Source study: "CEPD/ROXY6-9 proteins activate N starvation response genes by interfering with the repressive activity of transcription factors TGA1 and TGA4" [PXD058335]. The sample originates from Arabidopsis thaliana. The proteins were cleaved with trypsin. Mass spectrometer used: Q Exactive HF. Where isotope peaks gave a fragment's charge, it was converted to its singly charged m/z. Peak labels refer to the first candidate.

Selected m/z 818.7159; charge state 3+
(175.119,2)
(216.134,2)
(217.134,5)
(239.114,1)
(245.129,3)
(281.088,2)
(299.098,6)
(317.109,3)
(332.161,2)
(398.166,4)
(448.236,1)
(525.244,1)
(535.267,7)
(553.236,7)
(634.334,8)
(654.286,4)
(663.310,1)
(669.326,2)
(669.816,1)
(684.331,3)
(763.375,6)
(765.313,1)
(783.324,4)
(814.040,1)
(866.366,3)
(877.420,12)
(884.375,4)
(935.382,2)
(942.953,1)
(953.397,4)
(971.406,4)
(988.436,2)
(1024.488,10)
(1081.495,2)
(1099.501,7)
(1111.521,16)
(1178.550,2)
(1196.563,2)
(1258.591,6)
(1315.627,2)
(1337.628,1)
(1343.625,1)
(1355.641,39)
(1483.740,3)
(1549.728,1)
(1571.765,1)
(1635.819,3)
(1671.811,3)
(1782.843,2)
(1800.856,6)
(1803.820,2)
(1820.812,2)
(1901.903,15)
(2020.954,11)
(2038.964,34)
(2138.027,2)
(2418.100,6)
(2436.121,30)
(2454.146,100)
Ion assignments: 175.119 is y1 | 448.236 is y3 | 535.267 is y4 | 634.334 is y5 | 763.375 is y6 | 877.420 is y7 | 1024.488 is y8 | 1111.521 is y9 | 1258.591 is y10 | 1355.641 is y11 | 1483.740 is y12 | 1671.811 is y14 | 1800.856 is y15 | 1901.903 is y16 | 2038.964 is y17 | 2138.027 is y18 | 317.109 is b3 | 553.236 is b5 | 654.286 is b6 | 783.324 is b7 | 884.375 is b8 | 971.406 is b9 | 1099.501 is b10 | 1196.563 is b11 | 1343.625 is b12 | 1820.812 is b16 | 1337.628 is y11-H2O | 669.326 is y11-H2O²⁺ | 669.816 is y11-NH3²⁺ | 1782.843 is y15-H2O | 942.953 is y16-NH3²⁺ | 2020.954 is y17-H2O | 299.098 is b3-H2O | 398.166 is b4-H2O | 765.313 is b7-H2O | 866.366 is b8-H2O | 953.397 is b9-H2O | 1081.495 is b10-H2O | 1178.550 is b11-H2O | 663.310 is b12-H2O²⁺ | 525.244 is a5 | 1315.627 is a12 | 2454.146 is precursor | 216.134 is int. SK | 217.134 is int. PF-CO | 239.114 is int. HT | 245.129 is int. PF | 332.161 is int. PFS
Peptide matches:
1. [+27.9949]-NSSVHTETSKPFSFNEVSC[+57.0215]IR - very likely
Modified residues: formylation on the N-terminus and carbamidomethylation on C19 | Calculated monoisotopic mass: 2453.1281 Da | Residues the ladder does not order: N1-S3, C19-I20